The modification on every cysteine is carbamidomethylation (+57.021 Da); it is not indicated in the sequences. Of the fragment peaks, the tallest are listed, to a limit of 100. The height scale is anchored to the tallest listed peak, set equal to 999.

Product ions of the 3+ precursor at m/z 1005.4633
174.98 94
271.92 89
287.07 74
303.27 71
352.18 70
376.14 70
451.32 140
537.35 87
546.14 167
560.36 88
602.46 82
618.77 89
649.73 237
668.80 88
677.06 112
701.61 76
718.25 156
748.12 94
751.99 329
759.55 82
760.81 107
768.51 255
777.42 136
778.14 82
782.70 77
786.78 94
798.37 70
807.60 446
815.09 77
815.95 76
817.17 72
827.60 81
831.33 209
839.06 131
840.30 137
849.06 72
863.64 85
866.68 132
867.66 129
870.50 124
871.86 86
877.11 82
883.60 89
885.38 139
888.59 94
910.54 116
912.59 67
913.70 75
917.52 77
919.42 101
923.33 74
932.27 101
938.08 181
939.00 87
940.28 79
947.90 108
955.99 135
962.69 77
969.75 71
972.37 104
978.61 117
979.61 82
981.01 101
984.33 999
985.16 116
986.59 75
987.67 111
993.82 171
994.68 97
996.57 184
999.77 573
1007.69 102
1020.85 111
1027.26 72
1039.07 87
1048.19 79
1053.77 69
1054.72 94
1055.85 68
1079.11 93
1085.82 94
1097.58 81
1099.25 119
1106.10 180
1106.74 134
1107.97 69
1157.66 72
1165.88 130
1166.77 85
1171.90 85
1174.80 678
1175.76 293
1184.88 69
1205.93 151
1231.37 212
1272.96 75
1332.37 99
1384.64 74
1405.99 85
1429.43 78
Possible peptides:
1. GFM[+15.9949]TTIHSYTNDQPSLDQMHKDLYR (near certain)
Modified residues: oxidation on M3
Elemental formula: C130H196N36O43S2
Explained intensity: 23%
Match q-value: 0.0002
Residues the ladder does not order: F2-M3, S8-Y9, T10-D12, P14-Q18, H20-D22, L23-Y24
Peak annotations: y1 174.98, b3 352.18, y3 451.32, y12(2+) 751.99, y6 831.33, y7 962.69, y16(2+) 981.01, y24(3+) 986.59, precursor-18(3+) 999.77, b18(2+) 1027.26, y18(2+) 1106.10, y19(2+) 1174.80, y20(2+) 1231.37, y22(2+) 1332.37, b12 1384.64, y23(2+) or y11 1405.99

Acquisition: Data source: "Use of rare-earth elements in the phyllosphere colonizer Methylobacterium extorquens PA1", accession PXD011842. Sample from Methylorubrum extorquens PA1. Sample details: strain: PA1; material: bacterial cells. Digestion protease: trypsin. Setup: Orbitrap Fusion, HCD. Fragment masses are of low resolution, good to about 0.5 m/z.